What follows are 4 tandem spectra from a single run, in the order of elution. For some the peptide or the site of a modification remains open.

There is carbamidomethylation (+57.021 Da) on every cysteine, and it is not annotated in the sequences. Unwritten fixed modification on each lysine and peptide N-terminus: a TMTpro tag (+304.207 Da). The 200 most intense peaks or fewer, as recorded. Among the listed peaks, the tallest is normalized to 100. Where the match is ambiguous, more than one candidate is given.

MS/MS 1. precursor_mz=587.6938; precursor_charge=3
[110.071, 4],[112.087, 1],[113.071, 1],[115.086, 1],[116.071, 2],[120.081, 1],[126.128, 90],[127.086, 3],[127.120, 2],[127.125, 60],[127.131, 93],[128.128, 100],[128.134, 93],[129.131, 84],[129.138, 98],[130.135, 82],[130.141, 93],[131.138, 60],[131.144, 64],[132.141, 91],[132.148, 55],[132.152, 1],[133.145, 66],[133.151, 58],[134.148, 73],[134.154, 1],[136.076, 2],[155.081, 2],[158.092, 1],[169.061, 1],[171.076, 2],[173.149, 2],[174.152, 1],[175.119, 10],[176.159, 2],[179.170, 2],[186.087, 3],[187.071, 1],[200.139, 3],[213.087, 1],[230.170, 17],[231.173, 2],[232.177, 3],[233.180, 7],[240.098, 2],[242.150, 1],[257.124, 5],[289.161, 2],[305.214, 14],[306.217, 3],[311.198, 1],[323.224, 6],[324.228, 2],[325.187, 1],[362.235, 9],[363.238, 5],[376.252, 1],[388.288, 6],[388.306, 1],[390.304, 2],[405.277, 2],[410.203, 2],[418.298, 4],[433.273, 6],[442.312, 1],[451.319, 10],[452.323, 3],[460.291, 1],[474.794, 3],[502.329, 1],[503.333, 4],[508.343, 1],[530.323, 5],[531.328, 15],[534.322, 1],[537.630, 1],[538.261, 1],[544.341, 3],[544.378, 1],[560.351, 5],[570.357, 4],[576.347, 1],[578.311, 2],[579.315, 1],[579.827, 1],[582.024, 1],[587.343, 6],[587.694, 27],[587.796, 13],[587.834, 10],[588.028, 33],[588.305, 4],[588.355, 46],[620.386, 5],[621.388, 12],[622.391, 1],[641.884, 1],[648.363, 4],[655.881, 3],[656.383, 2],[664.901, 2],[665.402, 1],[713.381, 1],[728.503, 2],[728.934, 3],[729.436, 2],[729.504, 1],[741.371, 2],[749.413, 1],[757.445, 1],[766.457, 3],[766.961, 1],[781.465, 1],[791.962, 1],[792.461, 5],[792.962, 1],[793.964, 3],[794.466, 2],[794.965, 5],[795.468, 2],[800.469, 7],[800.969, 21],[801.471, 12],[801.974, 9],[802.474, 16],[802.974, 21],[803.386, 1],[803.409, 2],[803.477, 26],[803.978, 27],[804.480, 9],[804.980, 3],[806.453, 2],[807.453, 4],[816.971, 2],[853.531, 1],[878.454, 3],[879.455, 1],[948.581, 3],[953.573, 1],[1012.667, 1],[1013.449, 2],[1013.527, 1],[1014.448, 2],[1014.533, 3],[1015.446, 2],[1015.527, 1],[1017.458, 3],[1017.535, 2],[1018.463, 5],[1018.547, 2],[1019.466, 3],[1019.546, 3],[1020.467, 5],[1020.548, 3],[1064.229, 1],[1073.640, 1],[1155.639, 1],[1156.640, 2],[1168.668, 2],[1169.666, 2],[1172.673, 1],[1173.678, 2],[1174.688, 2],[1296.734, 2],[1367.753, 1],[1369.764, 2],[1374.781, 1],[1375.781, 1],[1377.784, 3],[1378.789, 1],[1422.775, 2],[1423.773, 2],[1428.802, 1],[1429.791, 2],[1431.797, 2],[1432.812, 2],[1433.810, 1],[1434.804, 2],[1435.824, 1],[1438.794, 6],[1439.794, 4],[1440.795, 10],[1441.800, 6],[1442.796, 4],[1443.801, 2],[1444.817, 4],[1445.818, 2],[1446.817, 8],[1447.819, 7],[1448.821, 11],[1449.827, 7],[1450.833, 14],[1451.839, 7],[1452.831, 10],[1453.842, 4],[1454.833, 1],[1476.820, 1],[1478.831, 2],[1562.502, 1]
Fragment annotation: y1 +K at 451.319, y2^2 +K at 442.312, y3 +E at 1012.667, y6^2 +TNT at 664.901, b1 +Q at 433.273, b2 +T at 534.322, b3 +N at 648.363, b4 +T at 749.413, b5 +E at 878.454, b6^2 +K at 655.881, a1 at 405.277, precursor-17^3 at 582.024, precursor^3 at 587.694, tag ion at 305.214, reporter ion at 126.128, reporter ion at 127.120, reporter ion at 127.125, reporter ion at 127.131, reporter ion at 128.128, reporter ion at 128.134, reporter ion at 129.131, reporter ion at 129.138, reporter ion at 130.135, reporter ion at 130.141, reporter ion at 131.138, reporter ion at 131.144, reporter ion at 132.141, reporter ion at 132.148, reporter ion at 132.152, reporter ion at 133.145, reporter ion at 133.151, reporter ion at 134.148, reporter ion at 134.154, tag ion isotope at 306.217, y1 isotope at 452.323, precursor^3 isotope at 588.028, b6^2 isotope at 656.383, y6^2 isotope at 665.402, b5 isotope at 879.455
Peptide matches:
* QTNTEKK, 0.65

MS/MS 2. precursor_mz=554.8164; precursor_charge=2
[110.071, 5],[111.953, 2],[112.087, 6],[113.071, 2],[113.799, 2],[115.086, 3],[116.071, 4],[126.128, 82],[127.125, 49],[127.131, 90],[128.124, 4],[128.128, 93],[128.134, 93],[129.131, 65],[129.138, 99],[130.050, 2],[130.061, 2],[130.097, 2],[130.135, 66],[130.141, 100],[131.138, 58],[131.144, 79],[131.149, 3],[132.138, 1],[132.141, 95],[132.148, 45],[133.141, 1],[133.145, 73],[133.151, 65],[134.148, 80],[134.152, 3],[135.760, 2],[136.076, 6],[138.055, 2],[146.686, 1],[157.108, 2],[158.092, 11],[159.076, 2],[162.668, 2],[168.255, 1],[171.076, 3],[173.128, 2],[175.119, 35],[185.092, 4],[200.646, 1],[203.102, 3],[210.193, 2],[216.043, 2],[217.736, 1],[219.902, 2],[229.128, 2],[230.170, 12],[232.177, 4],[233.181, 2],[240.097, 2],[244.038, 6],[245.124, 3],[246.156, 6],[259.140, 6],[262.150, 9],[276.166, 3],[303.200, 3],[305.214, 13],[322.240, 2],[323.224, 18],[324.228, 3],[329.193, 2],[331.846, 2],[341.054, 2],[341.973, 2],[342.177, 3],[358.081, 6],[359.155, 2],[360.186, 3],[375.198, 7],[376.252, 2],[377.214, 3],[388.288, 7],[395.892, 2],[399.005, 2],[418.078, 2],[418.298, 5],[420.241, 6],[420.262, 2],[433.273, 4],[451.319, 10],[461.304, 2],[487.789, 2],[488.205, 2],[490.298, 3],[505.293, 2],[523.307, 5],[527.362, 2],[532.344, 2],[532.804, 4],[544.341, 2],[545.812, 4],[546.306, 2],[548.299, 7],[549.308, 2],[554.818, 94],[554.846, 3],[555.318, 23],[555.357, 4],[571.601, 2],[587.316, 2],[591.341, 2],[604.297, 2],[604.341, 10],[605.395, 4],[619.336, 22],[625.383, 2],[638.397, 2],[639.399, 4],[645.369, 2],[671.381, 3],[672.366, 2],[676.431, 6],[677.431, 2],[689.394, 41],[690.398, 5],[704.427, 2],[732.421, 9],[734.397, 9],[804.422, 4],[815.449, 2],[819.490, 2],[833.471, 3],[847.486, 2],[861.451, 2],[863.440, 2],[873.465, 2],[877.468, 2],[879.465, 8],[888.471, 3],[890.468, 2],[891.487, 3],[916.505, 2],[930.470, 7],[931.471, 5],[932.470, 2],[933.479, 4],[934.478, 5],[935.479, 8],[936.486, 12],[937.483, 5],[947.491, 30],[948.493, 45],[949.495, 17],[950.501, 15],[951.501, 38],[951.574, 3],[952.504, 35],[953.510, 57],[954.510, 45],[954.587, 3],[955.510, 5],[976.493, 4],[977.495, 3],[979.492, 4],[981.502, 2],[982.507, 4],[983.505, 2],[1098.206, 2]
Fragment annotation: y1 +R at 175.119, y2 +T at 276.166, y3 +T at 377.214, y4 +I at 490.298, y6 +QA at 689.394, b1 +D at 420.241, b2 +Q at 548.299, b3 +A at 619.336, b4 +I at 732.421, b5 +T at 833.471, y1-18 at 157.108, y1-17 at 158.092, y2-17 at 259.140, y3-17 at 360.186, y6-18 at 671.381, y6-17 at 672.366, b6-18 at 916.505, a3 at 591.341, a4 at 704.427, precursor-18^2 at 545.812, precursor-17^2 at 546.306, precursor^2 at 554.818, immonium R-17 at 112.087, tag ion at 305.214, reporter ion at 126.128, reporter ion at 127.125, reporter ion at 127.131, reporter ion at 128.124, reporter ion at 128.128, reporter ion at 128.134, reporter ion at 129.131, reporter ion at 129.138, reporter ion at 130.135, reporter ion at 130.141, reporter ion at 131.138, reporter ion at 131.144, reporter ion at 131.149, reporter ion at 132.138, reporter ion at 132.141, reporter ion at 132.148, reporter ion at 133.141, reporter ion at 133.145, reporter ion at 133.151, reporter ion at 134.148, reporter ion at 134.152, precursor^2 isotope at 555.318, y6 isotope at 690.398
Peptide matches:
* DQAITTR, 0.90

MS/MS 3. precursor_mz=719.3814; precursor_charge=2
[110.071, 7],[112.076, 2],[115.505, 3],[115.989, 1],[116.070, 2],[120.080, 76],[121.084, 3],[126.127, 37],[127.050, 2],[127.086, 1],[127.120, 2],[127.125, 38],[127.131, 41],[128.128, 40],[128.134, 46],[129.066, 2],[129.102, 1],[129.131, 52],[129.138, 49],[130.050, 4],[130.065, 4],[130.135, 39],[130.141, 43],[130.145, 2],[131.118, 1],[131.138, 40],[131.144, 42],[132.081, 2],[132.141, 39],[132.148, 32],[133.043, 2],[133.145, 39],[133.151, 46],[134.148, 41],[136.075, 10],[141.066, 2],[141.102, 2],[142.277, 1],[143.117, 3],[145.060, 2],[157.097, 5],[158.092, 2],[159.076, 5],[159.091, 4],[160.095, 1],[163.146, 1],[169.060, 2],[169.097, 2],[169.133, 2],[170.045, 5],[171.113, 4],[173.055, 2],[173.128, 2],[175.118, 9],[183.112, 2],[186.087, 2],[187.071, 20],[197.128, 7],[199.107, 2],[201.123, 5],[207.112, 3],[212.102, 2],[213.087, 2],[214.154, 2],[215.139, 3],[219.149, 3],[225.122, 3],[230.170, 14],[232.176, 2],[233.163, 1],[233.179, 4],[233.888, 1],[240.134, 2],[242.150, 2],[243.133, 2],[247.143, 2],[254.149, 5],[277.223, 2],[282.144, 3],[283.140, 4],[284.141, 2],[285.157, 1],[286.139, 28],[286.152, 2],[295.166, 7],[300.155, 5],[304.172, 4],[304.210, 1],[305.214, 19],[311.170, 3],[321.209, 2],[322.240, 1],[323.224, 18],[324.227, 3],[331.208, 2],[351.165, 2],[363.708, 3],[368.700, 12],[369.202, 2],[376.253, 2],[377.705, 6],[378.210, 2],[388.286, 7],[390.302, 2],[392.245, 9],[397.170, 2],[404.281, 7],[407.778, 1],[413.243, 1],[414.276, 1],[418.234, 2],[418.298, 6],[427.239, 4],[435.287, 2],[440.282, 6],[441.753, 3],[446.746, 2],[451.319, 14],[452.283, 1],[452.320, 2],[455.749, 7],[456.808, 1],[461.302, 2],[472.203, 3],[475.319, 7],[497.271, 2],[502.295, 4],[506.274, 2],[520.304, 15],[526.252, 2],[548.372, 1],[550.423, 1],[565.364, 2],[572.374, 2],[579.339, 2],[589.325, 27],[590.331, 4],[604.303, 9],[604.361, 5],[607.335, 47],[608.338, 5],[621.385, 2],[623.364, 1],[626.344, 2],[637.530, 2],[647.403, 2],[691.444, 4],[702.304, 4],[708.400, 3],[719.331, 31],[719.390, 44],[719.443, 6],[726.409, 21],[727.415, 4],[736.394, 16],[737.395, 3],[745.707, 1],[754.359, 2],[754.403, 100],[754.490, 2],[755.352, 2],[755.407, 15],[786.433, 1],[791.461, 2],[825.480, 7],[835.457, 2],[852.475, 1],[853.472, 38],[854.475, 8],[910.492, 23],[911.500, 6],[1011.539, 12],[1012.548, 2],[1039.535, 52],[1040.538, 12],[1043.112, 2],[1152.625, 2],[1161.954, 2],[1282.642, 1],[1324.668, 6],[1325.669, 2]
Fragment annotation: -
Peptide matches: unidentified

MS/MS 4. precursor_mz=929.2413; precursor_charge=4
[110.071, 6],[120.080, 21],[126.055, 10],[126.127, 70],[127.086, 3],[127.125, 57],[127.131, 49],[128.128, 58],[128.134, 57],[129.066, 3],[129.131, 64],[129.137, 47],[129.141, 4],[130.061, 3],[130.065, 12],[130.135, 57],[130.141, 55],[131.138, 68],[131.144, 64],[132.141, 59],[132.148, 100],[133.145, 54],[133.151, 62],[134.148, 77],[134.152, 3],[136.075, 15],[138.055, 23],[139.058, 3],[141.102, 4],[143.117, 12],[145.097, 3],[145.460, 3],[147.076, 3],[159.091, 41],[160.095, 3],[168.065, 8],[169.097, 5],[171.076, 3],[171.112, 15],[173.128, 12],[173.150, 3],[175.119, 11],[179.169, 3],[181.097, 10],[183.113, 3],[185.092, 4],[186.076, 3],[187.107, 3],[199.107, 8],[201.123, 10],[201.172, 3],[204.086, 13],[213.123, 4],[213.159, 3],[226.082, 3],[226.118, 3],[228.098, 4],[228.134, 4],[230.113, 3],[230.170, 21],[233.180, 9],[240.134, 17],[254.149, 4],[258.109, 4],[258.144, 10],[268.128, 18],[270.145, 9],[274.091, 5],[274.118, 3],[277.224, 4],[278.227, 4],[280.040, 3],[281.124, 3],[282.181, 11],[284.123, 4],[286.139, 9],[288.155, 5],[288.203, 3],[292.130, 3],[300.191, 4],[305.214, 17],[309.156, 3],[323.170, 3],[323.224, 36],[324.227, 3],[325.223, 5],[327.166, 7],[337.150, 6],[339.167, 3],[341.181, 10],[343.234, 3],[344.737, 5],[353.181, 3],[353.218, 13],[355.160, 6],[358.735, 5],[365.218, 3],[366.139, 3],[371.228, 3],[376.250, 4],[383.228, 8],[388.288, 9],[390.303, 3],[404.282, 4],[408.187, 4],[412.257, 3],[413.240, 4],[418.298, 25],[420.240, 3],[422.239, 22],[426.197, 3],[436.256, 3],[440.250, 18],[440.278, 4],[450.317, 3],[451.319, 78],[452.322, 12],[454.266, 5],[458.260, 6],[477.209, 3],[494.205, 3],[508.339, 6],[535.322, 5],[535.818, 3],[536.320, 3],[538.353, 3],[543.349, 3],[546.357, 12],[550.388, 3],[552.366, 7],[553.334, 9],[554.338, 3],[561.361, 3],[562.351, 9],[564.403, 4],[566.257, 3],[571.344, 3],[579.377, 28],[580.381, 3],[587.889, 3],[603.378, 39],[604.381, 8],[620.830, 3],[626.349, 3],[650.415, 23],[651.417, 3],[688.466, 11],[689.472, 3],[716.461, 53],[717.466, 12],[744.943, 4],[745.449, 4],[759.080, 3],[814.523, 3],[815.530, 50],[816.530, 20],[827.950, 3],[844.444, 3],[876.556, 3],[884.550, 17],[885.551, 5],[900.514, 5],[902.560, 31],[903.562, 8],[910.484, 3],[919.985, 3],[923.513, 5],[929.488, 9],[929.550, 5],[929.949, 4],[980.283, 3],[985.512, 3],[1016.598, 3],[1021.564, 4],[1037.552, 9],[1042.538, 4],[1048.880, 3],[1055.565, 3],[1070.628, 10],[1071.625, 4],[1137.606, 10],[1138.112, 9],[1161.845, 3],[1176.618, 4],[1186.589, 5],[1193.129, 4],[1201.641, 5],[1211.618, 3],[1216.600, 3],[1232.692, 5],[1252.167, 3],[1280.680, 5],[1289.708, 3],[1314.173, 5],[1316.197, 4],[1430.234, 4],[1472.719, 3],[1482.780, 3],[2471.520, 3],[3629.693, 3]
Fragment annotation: -
Peptide matches: unknown

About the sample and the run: The biological material was derived from Homo sapiens. The peptides come from proteins digested with trypsin. Instrument = Orbitrap Exploris 480; fragmentation = HCD.